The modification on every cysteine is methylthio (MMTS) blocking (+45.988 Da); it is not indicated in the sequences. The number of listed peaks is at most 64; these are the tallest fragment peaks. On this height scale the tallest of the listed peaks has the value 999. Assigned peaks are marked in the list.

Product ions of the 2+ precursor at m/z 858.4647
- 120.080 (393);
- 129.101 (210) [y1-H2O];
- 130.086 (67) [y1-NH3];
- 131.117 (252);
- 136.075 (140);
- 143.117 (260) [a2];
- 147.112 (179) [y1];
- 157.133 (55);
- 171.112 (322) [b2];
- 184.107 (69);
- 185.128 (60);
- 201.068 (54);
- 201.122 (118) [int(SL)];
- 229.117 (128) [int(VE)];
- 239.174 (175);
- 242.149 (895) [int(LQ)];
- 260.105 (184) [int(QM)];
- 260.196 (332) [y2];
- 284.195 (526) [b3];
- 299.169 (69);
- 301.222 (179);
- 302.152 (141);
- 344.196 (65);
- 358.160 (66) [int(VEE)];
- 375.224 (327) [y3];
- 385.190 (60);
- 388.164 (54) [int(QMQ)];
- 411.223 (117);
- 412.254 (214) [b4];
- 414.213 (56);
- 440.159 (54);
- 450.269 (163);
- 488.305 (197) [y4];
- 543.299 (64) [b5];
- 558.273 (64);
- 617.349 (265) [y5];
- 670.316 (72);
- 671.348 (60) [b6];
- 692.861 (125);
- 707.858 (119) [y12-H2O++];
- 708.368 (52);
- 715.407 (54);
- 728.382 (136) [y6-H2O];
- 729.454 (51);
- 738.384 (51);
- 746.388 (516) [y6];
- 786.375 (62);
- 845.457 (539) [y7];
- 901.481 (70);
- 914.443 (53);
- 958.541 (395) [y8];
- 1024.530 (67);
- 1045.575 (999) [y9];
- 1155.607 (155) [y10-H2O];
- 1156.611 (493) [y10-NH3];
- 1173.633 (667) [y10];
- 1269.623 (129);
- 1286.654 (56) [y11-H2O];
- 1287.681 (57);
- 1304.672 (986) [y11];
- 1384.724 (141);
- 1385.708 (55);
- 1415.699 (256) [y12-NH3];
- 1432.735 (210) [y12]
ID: GLLQMQSLVEELDLK
Confidence: 0.99
Chemical formula: C75H130N18O25S | Precursor mass error: -1.6 ppm | Cleavages seen: 13 of 14 | Taxon: Saccharomyces cerevisiae | Order not fixed by the main ion series: G1-L2

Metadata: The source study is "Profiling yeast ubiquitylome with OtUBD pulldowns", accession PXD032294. Organism(s): Saccharomyces cerevisiae. Sample details: material: whole cell lysate, affinity pulldown eluate; medium: YPD; time: mid-exponential phase. Protein digestion was performed with trypsin. Instrument | Q Exactive.